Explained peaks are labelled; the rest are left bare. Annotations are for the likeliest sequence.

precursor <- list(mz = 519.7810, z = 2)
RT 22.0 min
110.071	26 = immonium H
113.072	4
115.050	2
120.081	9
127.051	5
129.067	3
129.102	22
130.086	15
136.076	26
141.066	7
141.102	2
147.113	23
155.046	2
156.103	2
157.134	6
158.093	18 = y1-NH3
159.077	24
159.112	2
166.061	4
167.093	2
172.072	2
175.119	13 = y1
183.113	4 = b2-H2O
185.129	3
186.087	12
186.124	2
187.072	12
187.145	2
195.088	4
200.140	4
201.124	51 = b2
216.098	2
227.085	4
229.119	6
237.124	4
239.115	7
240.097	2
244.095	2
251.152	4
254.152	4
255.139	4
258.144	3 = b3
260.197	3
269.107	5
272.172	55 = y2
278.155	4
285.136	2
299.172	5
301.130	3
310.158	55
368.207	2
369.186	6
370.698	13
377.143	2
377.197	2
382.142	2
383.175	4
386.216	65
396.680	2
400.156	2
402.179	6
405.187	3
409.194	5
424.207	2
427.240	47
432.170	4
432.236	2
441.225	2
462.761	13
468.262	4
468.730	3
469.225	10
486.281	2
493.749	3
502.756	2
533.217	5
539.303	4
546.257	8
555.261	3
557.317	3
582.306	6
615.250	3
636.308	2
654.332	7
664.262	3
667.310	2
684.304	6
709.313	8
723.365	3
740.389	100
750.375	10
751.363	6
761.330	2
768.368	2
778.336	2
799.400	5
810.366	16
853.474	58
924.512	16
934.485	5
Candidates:
1. ISGVC[+57.0215]IHPR: 0.40
Observed mass: 1037.547 Da
Likely interfering peptide: DLTYHMMK (2+, m/z 519.74): 147.11: y1 | 229.12: b2 | 278.16: y2 | 409.19: y3 | 709.31: y5 | 761.33: b6 | 810.37: y6

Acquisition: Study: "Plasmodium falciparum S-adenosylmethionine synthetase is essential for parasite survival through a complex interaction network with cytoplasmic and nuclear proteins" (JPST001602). Conditions of this sample: organism: Plasmodium falciparum; strain: NF54; extract: streptavidin pull-down of biotinylated proteins; method: nanoLC-MS/MS Orbitrap Exploris 480 DDA positive mode. Protease used: trypsin. The fragmentation method was HCD.